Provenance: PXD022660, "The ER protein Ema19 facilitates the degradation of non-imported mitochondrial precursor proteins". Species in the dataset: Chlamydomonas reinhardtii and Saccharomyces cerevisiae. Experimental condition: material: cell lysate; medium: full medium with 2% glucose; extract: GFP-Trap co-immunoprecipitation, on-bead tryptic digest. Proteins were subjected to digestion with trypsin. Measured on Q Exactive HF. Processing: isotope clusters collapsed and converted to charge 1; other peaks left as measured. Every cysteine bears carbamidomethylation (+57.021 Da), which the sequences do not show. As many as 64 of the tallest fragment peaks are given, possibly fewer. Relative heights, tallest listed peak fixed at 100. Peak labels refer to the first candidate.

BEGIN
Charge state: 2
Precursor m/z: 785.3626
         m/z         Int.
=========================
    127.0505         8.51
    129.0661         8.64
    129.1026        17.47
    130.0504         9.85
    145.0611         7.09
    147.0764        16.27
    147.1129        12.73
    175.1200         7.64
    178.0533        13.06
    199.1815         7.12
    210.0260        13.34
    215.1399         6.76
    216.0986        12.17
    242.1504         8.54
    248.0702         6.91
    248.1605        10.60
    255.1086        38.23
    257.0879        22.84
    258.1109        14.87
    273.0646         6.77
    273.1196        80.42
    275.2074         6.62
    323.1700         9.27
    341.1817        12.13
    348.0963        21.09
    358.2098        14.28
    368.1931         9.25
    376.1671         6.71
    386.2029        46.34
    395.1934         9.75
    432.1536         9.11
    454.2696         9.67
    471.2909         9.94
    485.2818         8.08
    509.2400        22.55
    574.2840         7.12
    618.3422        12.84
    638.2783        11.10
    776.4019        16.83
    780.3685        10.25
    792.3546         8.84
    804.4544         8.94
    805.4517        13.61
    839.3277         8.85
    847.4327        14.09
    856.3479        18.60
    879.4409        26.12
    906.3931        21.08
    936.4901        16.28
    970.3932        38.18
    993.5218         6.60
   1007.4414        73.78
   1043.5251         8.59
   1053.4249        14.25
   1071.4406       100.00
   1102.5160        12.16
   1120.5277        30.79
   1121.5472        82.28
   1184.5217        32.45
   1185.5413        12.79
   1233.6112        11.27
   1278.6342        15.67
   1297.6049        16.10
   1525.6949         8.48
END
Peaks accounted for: 147.1129: y1, 248.1605: y2, 395.1934: y3, 509.2400: y4, 638.2783: y5, 856.3479: y6, 970.3932: y7, 1071.4406: y8, 1184.5217: y9, 1297.6049: y10, 145.0611: b2, 273.1196: b3, 386.2029: b4, 129.1026: y1-H2O, 574.2840: y5-CH4SO, 792.3546: y6-CH4SO, 839.3277: y6-NH3, 906.3931: y7-CH4SO, 1007.4414: y8-CH4SO, 1053.4249: y8-H2O, 1120.5277: y9-CH4SO, 1233.6112: y10-CH4SO, 127.0505: b2-H2O, 255.1086: b3-H2O, 368.1931: b4-H2O, 358.2098: a4, 215.1399: LT internal, 216.0986: SQ internal, 242.1504: QL internal
Potential peptides:
  GSQLLTNW(diox)ENM(ox)TK (0.90)
Modifications: dioxidation on W8 and oxidation on M11; Molecular formula: C65H104N18O25S; Calculated monoisotopic mass: 1568.7141 Da; Mass error: -2.2 ppm; Matched intensity: 59%; Backbone bonds with an ion: 11 of 12; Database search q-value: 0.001; Source protein: CTP synthase 2 (URA8, P38627); Residues the ladder does not order: G1-S2